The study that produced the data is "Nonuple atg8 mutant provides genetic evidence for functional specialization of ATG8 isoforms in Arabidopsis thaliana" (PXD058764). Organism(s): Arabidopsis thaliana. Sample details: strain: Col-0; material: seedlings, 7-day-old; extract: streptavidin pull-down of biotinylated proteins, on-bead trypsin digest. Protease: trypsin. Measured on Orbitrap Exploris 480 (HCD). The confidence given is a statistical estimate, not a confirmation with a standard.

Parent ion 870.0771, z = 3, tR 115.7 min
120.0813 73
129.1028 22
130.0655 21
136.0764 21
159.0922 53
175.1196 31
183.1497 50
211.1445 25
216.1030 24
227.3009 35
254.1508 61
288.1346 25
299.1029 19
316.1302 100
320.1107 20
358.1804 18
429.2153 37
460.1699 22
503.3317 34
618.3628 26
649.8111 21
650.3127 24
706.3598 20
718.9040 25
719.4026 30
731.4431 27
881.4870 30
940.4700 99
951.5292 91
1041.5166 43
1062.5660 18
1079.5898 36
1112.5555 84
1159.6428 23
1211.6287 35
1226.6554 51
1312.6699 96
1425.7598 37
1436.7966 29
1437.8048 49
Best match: GTIC[Methylthio]GLEAMNFITVATPHLGSMGNK (90%)
PTMs: methylthio (MMTS) blocking on C4
Mass error: -8.5 ppm
Cleavages seen: 7 of 24
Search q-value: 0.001
Observed mass: 2607.209 Da
Residues whose order the peaks leave open: G1-F11, P17-H18, L19-K25
Fragment annotation:
- immonium F, 120.0813
- y1-H2O+, 129.1028
- b3-H2O+, 254.1508
- y6-H2O++, 288.1346
- internal-IC[Methylthio]G, 320.1107
- b5-H2O+, 460.1699
- y7+, 706.3598
- y9+, 940.4700
- y10+, 1041.5166
- y11+, 1112.5555
- y12+, 1211.6287
- y13+, 1312.6699
- y14+, 1425.7598